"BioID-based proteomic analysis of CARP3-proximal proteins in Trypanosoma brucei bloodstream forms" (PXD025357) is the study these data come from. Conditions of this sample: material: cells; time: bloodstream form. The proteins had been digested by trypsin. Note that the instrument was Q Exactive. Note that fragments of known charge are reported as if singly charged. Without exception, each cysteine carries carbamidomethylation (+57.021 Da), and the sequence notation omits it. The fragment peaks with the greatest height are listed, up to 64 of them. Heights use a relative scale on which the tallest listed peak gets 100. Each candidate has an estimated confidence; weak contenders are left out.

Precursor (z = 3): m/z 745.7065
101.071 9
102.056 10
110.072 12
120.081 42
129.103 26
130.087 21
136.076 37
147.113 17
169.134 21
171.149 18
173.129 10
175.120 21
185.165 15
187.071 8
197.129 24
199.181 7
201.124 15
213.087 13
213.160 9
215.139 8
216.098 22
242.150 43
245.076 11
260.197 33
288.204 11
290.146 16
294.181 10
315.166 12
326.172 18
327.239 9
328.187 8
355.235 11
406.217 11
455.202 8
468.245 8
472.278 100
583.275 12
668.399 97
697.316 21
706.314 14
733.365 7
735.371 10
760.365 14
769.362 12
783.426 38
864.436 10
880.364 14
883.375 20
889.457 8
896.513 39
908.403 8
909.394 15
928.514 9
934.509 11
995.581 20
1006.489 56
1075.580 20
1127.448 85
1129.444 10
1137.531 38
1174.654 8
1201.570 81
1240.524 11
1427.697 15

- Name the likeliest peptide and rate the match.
  VPEAADNADEDIVIDPVPDLK - secure

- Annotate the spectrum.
  147.113 y1 | 260.197 y2 | 472.278 y4 | 668.399 y6 | 783.426 y7 | 896.513 y8 | 995.581 y9 | 197.129 b2 | 326.172 b3 | 468.245 b5 | 583.275 b6 | 697.316 b7 | 883.375 b9 | 1127.448 b11 | 129.103 y1-H2O | 130.087 y1-NH3 | 169.134 a2 | 185.165 int IV-CO | 187.071 int AD | 213.087 int DP | 213.160 int IV | 245.076 int DE | 294.181 int PVP | 328.187 int DIV | 102.056 E immonium